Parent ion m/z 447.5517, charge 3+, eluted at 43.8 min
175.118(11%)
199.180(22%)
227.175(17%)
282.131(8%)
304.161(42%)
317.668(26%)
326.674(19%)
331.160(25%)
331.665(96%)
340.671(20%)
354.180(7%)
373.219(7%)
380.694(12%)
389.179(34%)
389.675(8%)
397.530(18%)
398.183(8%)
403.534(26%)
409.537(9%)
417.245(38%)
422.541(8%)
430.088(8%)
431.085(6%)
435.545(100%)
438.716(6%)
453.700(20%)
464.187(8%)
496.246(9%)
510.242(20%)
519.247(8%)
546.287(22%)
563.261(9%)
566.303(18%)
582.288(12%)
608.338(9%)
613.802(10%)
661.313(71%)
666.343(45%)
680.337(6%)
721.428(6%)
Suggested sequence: GGTEHVVDEIER
Confidence in the match: 99%
Chemical formula: C55H89N17O22
Calculated monoisotopic mass: 1339.6368 Da
Precursor mass error: -2.6 ppm
Intensity explained: 56%
Backbone bonds with an ion: 7 of 11
Measured neutral mass: 1339.633 Da
Order not fixed by the main ion series: T3-V6
Fragment annotation: 331.67 [b7-H2O^2], 661.31 [y5], 304.16 [y2], 417.25 [y3], 389.18 [b8-H2O^2], 331.16 [y5^2], 546.29 [y4], 340.67 [b7^2], 510.24 [b10-H2O^2], 453.70 [b9-H2O^2], 380.69 [y6^2], 175.12 [y1], 613.80 [y10^2], 409.54 [y10^3], 563.26 [b6-H2O], 519.25 [b10^2], 398.18 [b8^2], 282.13 [b6-H2O^2], 464.19 [b5-H2O], 680.34 [b7]

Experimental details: The sample was digested using trypsin. Measured on LTQ Orbitrap Velos (CID).